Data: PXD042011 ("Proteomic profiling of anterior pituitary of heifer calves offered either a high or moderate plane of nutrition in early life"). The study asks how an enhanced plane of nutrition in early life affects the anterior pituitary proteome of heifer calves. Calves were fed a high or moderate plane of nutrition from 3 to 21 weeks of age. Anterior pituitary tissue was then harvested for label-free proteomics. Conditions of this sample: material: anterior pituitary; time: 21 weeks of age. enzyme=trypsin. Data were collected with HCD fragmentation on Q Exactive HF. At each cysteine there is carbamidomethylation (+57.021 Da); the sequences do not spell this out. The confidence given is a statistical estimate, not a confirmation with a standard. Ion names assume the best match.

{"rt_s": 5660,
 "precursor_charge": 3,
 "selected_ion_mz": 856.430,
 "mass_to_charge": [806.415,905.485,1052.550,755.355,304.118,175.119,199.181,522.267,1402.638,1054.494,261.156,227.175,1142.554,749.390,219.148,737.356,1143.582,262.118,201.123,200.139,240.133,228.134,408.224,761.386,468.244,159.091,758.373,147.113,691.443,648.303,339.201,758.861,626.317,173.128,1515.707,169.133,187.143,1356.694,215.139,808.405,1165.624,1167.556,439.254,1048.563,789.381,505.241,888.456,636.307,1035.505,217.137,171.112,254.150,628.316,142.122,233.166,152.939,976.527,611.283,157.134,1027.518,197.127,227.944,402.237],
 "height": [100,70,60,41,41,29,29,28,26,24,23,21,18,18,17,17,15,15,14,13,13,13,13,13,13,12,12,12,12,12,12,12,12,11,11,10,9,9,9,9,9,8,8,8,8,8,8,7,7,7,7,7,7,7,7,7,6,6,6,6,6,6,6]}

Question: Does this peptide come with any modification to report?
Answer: Yes, list cyclisation to pyroglutamate on the N-terminus.

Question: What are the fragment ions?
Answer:
y1 147.113
y2 261.156
y3 408.224
y4 522.267
y6 749.390
y7 806.415
y8 905.485
y9 1052.550
y10 1165.624
b2 240.133
b3 339.201
b4 468.244
b6 626.317
b7 755.355
b10 1054.494
b13 1402.638
b14 1515.707
b14^2 758.373
y4-17 505.241
y7-17 789.381
y8-17 888.456
y9-17 1035.505
b7-18 737.356
internal NL-28 200.139
internal NL 228.134
internal FN 262.118

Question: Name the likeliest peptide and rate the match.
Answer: {"[-17.0265]-QKVEGTEPTTSFNLFVGNLNFNK": "near certain, 99%"}

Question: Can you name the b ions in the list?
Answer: b2, b3, b4, b6, b7, b10, b13 and b14.